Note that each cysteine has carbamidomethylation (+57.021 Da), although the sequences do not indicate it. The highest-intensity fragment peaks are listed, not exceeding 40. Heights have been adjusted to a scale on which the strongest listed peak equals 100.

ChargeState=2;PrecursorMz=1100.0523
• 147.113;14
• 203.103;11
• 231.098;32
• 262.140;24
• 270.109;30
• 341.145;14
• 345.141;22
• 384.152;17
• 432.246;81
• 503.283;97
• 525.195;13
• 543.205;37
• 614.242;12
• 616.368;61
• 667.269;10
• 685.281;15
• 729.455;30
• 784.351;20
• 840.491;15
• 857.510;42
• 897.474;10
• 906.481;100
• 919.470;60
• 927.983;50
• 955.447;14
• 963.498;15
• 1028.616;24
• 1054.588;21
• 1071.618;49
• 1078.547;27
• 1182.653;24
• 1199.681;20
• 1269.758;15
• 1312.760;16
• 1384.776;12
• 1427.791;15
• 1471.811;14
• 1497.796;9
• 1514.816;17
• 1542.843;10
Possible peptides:
#1 TENPGDASDLQGR(+0.98)QLLAGLDK [75%]
#2 TENPGDASDLQGRQ(+0.98)LLAGLDK [20%]
The site of the modification is ambiguous.
Precursor neutral mass: 2198.090 Da
Fragment annotation, taking the likeliest candidate:
y1 147.113
a2 203.103
b2 231.098
y2 262.140
internal PGD 270.109
internal ENP 341.145
b3 345.141
internal NPGD 384.152
y4 432.246
y5 503.283
internal PGDASD 543.205
b6 614.242
y6 616.368
b7-H2O 667.269
b7 685.281
y7 729.455
y8-NH3 840.491
y8 857.510
y18-NH3++ 919.470
y18++ 927.983
y10-NH3 1054.588
y10 1071.618
y11-NH3 1182.653
y11 1199.681
y12 1312.760
y13 1427.791
y14-NH3 1497.796
y14 1514.816

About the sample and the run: The sample was sourced from Homo sapiens. The sample: material: saliva; clinical group: healthy. Protein digestion was performed with trypsin. The peptide ions were fragmented by HCD.